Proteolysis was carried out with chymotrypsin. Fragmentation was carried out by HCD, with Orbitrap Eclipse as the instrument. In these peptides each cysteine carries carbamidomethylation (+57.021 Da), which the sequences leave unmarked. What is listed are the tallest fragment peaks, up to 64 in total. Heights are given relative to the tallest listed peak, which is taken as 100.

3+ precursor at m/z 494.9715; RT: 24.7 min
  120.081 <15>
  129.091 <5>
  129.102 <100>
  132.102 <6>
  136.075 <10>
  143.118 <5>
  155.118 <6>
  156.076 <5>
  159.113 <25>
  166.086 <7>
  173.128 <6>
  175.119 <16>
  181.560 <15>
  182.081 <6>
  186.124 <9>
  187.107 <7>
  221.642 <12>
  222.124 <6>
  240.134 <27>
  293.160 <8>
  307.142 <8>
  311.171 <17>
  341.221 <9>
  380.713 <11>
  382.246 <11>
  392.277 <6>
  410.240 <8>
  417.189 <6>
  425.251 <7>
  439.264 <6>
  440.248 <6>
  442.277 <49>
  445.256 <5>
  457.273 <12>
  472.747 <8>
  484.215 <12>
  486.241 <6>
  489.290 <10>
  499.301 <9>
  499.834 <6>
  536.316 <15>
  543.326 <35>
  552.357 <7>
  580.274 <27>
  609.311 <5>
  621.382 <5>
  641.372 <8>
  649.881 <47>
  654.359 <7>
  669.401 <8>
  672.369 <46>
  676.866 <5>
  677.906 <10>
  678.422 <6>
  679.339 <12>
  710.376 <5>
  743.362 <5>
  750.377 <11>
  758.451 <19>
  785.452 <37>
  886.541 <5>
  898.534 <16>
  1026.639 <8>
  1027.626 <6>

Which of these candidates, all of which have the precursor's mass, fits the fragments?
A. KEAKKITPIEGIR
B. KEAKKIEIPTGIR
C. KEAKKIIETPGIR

Choose C, KEAKKIIETPGIR.

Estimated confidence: 0.99
Fragment ions: 175.119 [y1+], 221.642 [y4++], 240.134 [b2-H2O+], 311.171 [b3-H2O+], 341.221 [b6-NH3++], 425.251 [y4-NH3+], 439.264 [b4-H2O+], 440.248 [b4-NH3+], 442.277 [y4+], 457.273 [b4+], 543.326 [y5+], 654.359 [y6-H2O+], 672.369 [y6+], 677.906 [y12++], 785.452 [y7+], 898.534 [y8+], 1026.639 [y9+]